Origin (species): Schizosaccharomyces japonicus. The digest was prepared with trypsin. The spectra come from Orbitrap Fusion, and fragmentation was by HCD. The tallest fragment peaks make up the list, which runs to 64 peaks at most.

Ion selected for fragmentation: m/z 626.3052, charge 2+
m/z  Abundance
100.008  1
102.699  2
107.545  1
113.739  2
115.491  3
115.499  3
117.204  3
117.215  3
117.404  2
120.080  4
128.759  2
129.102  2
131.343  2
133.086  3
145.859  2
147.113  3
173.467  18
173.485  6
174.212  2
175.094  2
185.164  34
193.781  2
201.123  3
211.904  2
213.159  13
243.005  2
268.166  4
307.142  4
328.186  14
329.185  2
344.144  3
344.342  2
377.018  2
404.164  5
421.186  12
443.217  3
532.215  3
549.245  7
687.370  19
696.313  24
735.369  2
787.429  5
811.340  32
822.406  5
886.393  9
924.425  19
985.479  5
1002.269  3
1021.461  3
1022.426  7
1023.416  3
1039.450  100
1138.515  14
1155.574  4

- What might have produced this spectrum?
  #1 IVDLDFQNC(cam)K: 99%

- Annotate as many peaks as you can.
  120.08	Imm-F
129.10	y1-H2O
147.11	y1
185.16	a2
213.16	b2
307.14	y2
328.19	b3
344.14	internal DLD
404.16	y3-NH3
421.19	y3
532.22	y4-NH3
549.25	y4
696.31	y5
811.34	y6
924.43	y7
1022.43	y8-NH3
1039.45	y8
1138.52	y9

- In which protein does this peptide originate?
  Ubiquitin protease cofactor (nxt3, B6K0U8), residues 55 to 64.

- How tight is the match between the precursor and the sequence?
  The calculated m/z equals 626.3055; accordingly, the error equals -0.5 ppm.